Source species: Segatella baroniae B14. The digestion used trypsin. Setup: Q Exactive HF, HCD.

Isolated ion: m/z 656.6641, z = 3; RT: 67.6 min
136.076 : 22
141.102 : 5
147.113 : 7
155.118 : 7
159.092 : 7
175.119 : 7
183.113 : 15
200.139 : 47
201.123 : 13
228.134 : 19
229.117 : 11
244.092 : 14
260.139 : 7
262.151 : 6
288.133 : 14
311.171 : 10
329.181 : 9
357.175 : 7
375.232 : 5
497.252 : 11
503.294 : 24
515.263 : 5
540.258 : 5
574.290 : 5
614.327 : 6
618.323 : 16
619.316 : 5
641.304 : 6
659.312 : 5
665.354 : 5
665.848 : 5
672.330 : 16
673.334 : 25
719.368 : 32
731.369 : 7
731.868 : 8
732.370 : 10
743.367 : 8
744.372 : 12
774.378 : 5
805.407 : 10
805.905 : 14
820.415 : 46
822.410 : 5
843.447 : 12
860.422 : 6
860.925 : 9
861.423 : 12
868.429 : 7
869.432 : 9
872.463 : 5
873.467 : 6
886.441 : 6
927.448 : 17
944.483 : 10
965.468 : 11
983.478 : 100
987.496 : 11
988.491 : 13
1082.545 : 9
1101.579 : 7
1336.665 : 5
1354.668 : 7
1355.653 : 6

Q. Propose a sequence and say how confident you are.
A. NITWVGNTVYTTDQLSR
Conf.: very strong

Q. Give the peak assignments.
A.
* 175.119 = y1
* 262.151 = y2
* 375.232 = y3
* 503.294 = y4
* 618.323 = y5
* 719.368 = y6
* 820.415 = y7
* 983.478 = y8
* 1082.545 = y9
* 1354.668 = y12
* 228.134 = b2
* 329.181 = b3
* 515.263 = b4
* 614.327 = b5
* 886.441 = b8
* 965.468 = y8-H2O
* 311.171 = b3-H2O
* 497.252 = b4-H2O
* 868.429 = b8-H2O
* 200.139 = a2
* 183.113 = internal TV-H2O
* 201.123 = internal TV
* 244.092 = internal DQ
* 260.139 = internal TW-CO
* 288.133 = internal TW
* 357.175 = internal DQL
* 136.076 = imm Y
* 159.092 = imm W

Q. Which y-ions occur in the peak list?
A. y1, y2, y3, y4, y5, y6, y7, y8, y9 and y12.

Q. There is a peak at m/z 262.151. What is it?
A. The ion y2 accounts for m/z 262.151: the last 2 residues (SR), charge 1+.

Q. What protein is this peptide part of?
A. Putative outer membrane protein (PBR_0535, D8DZS0), residues 289 to 305.